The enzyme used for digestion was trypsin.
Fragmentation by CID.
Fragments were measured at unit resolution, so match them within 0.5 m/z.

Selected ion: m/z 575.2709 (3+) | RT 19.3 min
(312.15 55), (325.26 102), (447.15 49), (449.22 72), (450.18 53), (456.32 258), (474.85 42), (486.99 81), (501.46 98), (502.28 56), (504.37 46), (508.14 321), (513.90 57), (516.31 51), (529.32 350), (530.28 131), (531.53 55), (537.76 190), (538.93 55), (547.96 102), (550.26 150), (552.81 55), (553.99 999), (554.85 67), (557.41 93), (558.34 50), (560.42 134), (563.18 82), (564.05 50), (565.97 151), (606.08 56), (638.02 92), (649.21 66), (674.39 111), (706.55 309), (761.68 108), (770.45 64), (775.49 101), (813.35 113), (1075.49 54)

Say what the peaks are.
- 312.15: y2 +HR
- 449.22: y3 +H
- 550.26: y4 +T
- 649.21: y5 +V
- 325.26: y5²⁺
- 456.32: y7²⁺ +FD
- 638.02: y10²⁺ +M(+15.99)TD
- 706.55: y11²⁺ +H
- 770.45: y12²⁺ +Q
- 537.76: y13³⁺ +A
- 813.35: b7
- 1075.49: b9 +FD
- 775.49: b13²⁺
- 508.14: y12-H2O³⁺
- 529.32: b9-H2O²⁺

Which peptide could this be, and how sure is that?
1. LAQHM(+15.99)TDFDVTHHR (prob. 99%)

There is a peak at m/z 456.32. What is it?
The m/z 456.32 peak is y7²⁺, meaning the last 7 residues (FDVTHHR), charge 2+.

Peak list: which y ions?
y2, y3, y4, y5, y7, y10, y11, y12 and y13.